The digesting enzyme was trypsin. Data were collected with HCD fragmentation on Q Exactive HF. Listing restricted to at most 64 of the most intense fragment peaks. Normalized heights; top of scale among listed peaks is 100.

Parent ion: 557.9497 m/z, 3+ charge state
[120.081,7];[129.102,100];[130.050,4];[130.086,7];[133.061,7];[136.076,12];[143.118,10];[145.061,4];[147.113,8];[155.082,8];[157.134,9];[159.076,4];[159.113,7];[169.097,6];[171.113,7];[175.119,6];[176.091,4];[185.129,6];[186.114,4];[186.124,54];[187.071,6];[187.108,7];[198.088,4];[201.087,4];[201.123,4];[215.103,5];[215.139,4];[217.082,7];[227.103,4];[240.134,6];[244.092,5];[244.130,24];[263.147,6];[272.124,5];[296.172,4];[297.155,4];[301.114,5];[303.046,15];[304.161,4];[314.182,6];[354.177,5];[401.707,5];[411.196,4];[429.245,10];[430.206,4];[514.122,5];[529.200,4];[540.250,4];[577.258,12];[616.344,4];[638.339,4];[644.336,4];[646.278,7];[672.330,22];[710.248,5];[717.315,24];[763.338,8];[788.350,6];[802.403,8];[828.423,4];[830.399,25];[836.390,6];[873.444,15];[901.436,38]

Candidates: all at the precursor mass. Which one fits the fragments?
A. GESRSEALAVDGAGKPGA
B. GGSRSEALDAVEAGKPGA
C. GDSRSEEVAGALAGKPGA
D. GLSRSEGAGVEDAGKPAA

A, GESRSEALAVDGAGKPGA. Counting the matched b and y ions gives 9 for A, 2 for B, 2 for C and 1 for D.

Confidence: 99%
Annotated peaks:
- a2, 159.076
- b2, 187.071
- internal DGA, 244.092
- y3, 244.130
- internal VDG, 272.124
- internal DGAG, 301.114
- internal GAGK, 314.182
- y5, 429.245
- b4, 430.206
- b6, 646.278
- y8, 672.330
- b7, 717.315
- a8, 802.403
- b8, 830.399
- a9, 873.444
- b9, 901.436